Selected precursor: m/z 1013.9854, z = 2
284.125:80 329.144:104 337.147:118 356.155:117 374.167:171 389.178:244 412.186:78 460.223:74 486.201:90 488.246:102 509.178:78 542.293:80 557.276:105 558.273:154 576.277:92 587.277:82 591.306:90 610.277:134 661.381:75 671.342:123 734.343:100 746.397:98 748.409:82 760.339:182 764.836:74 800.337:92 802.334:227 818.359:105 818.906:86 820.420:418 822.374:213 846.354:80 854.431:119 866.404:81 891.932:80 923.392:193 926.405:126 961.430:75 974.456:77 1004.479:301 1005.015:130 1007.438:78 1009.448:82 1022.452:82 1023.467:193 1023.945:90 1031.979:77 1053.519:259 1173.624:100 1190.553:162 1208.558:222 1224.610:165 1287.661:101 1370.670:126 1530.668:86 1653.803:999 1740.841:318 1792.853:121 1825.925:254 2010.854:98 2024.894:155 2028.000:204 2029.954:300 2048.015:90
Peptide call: TNASPGEFAVC[Carbamidomethyl]FTELQQK
Probability: 90%
Formula: C88H135N23O30S
Calculated mass: 2025.9466 Da
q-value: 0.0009
Protein: 2'-5'-oligoadenylate synthase 2 (OAS2, P29728)
Residues: 170-187
Organism: Homo sapiens
Stretches of unproven order: T1-A3, P5-E7, F8-V10, C11-F12, T13-K18
Explained peaks: 746.397 y6+, 1053.519 y8+, 1370.670 y11+, 1653.803 y14+, 1740.841 y15+, 374.167 b4+, 974.456 b10+, 356.155 b4-H2O+, 284.125 internal-PGE

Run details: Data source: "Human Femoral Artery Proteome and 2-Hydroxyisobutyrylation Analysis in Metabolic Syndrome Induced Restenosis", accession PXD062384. Biological source: Homo sapiens. Proteins were subjected to digestion with trypsin. For these measurements the instrument was timsTOF Pro. Note that fragments of known charge are reported as if singly charged.